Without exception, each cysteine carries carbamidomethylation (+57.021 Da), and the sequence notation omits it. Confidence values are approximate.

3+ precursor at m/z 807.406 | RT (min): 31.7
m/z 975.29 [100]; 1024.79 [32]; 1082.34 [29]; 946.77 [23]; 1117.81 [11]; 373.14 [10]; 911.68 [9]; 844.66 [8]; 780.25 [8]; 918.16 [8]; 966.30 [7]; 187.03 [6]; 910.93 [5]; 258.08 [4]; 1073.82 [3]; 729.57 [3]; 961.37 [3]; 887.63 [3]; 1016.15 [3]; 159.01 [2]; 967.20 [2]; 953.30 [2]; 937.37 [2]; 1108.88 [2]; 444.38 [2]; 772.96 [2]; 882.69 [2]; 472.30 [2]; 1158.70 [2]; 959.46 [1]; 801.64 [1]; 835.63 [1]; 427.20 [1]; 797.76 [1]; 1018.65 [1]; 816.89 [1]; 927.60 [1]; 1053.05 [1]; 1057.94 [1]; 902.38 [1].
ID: DAADVGGFETGATVLERREEIGK, 99%
Chemical formula: C102H166N30O38; Monoisotopic mass: 2419.1979 Da; Observed mass: 2419.196 Da; Stretches of unproven order: D1-A2, G11-E16, R17-K23
Assigned peaks: b2 at 187.03; b3 at 258.08; b4 at 373.14; y13++ at 729.57; y14++ at 780.25; y15++ at 844.66; y7 at 887.63; y16++ at 918.16; y17++ at 946.77; y18++ at 975.29; y19++ at 1024.79; y20++ at 1082.34; y21++ at 1117.81

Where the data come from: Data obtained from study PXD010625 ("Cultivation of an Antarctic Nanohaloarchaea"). Recorded for this sample: run type: fraction series; organism: Candidatus Nanohaloarchaeum antarcticus with Halorubrum lacusprofundi (enrichment co-culture); material: cells (whole cell protein extract); extract: SDS-PAGE gel slice, in-gel trypsin digest; fraction: gel slice below 52 kDa. The proteins had been digested by trypsin. Spectra from Orbitrap Fusion Lumos. Fragment tolerance: 0.5 m/z.